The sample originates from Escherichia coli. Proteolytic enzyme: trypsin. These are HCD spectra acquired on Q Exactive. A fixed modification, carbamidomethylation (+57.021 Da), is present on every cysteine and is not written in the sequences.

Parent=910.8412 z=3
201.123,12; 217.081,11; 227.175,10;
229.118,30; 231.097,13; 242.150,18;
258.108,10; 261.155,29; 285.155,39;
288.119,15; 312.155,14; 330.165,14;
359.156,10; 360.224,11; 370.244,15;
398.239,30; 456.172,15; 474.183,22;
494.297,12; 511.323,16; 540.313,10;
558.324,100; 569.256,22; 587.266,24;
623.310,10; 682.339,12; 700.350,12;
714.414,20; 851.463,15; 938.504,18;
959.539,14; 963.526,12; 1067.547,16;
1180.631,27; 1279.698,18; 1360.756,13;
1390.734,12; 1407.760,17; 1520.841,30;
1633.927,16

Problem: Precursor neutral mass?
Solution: 2729.502 Da, which is the difference m/z − 1.00728 multiplied by 3.

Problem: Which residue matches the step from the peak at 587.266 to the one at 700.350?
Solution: A residue mass of 113.084, that of leucine or isoleucine (L/I), matches the observed gap of 113.084.

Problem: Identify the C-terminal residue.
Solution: Lysine (K)

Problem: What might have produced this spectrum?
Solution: IDTEGALLGNIILQVLESHGVPTVNK
Assignment confidence: almost certain, 99%

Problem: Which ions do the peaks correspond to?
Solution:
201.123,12 a2; 217.081,11 DT internal; 227.175,10 LL internal;
229.118,30 b2; 231.097,13 TE internal; 242.150,18 LQ internal;
258.108,10 EGA internal; 261.155,29 y2; 285.155,39 LGN internal;
288.119,15 TEG internal; 312.155,14 b3-H2O; 330.165,14 b3;
359.156,10 TEGA internal; 360.224,11 y3; 370.244,15 none;
398.239,30 LLGN internal; 456.172,15 none; 474.183,22 none;
494.297,12 none; 511.323,16 none; 540.313,10 y5-H2O;
558.324,100 y5; 569.256,22 b6-H2O; 587.266,24 b6;
623.310,10 none; 682.339,12 b7-H2O; 700.350,12 b7;
714.414,20 y7; 851.463,15 none; 938.504,18 y9;
959.539,14 y18++; 963.526,12 none; 1067.547,16 y10;
1180.631,27 y11; 1279.698,18 y12; 1360.756,13 none;
1390.734,12 y13-NH3; 1407.760,17 y13; 1520.841,30 y14;
1633.927,16 y15

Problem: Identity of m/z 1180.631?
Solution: mz=1180.631; ion=y11; description=the last 11 residues (LESHGVPTVNK), charge 1+

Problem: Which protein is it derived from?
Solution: Glycine betaine-binding protein YehZ (yehZ, P33362), residues 33 to 58.

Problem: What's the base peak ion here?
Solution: mz=558.324; ion=y5; description=the last 5 residues (PTVNK), charge 1+

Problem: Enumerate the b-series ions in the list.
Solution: b2, b3, b6 and b7.